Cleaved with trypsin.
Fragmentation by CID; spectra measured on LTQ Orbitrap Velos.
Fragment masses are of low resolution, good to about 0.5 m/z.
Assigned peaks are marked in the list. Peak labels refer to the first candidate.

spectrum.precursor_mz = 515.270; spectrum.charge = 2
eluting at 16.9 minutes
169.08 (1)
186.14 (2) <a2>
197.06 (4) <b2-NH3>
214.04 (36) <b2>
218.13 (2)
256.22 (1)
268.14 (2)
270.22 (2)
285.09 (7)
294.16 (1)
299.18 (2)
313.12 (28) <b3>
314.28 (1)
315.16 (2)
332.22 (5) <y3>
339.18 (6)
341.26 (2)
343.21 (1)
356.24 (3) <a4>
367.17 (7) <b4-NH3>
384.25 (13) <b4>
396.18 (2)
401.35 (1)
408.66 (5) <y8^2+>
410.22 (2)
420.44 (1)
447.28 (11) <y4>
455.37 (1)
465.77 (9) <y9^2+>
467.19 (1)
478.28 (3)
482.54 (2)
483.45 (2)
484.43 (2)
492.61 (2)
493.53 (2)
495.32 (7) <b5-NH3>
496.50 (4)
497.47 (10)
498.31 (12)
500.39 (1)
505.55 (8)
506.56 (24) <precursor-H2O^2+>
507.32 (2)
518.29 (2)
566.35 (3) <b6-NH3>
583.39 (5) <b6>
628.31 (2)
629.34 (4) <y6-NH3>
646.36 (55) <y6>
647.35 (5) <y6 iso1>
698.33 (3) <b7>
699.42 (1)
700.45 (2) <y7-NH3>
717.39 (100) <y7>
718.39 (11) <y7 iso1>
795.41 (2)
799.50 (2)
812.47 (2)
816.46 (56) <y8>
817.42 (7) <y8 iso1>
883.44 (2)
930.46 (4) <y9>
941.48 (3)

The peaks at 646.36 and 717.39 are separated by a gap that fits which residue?
They sit 71.03 apart, and that matches alanine (A) (residue mass 71.04).

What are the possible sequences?
  VNVAQADNAK | 99%

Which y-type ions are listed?
y3, y4, y6, y7, y8 and y9.

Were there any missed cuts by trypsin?
No, none.

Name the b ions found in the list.
b2, b3, b4, b6 and b7.